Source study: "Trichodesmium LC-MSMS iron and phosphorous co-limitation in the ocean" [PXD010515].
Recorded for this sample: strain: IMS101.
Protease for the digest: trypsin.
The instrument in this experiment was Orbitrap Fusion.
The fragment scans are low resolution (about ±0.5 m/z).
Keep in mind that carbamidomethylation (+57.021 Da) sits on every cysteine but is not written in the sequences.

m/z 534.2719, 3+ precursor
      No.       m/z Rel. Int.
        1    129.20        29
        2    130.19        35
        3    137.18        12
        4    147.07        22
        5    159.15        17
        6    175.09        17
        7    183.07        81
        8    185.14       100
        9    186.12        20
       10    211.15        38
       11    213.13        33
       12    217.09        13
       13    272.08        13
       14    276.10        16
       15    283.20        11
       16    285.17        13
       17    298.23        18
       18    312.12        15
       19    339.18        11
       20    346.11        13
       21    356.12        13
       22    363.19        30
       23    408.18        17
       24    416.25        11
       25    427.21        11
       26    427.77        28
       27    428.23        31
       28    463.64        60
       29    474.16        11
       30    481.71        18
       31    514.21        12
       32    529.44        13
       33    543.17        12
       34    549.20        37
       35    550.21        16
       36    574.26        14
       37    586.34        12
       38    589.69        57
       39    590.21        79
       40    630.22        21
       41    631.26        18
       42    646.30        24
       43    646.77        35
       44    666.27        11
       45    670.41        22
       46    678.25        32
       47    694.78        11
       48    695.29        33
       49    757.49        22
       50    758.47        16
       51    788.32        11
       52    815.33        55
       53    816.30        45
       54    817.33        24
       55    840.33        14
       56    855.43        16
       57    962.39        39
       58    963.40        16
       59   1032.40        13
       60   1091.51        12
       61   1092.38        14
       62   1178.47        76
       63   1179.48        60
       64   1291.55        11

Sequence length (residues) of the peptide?
It contains 13 residues.

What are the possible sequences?
#1 VLPLSEFHEWSEK (99%)

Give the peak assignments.
147.07 y1; 159.15 immonium W; 185.14 a2; 213.13 b2; 276.10 y2; 346.11 y3-NH3; 363.19 y3; 408.18 y6^2; 463.64 y11^3; 481.71 y7^2; 549.20 y4; 550.21 y4 13C; 590.21 y9^2; 646.77 y10^2; 678.25 y5; 695.29 y11^2; 815.33 y6; 962.39 y7; 963.40 y7 13C; 1091.51 y8; 1178.47 y9; 1179.48 y9 13C; 1291.55 y10